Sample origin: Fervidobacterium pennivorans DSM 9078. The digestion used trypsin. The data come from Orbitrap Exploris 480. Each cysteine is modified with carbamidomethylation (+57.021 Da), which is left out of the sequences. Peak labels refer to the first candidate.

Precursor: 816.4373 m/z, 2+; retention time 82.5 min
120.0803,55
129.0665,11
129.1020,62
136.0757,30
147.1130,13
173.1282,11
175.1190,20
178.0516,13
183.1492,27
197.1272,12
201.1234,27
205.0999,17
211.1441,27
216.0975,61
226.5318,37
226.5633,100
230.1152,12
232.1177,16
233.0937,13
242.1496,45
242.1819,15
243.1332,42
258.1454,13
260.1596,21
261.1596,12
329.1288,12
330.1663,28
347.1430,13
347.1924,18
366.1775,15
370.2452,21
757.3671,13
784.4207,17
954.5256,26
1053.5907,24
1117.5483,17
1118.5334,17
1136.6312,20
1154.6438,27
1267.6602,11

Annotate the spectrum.
y(2) +QL 260.16 | y(3) +S 347.19 | b(3) +LKQ 370.25 | b(7) 784.42 | b(9) +LG 954.53 | b(10) +V 1053.59 | b(11) +T 1154.64 | y(2)-H2O 242.15 | y(2)-NH3 243.13 | y(3)-NH3 330.17 | b(11)-H2O 1136.63 | b(12)-H2O 1267.66 | GVT internal 258.15

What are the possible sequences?
* LKQIADDLGVTMSQL, probability 99%

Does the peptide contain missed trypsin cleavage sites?
Missed cleavages: 1; C-terminal to K2.

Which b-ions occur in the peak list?
b3, b7, b9, b10 and b11.

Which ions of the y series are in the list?
y2 and y3.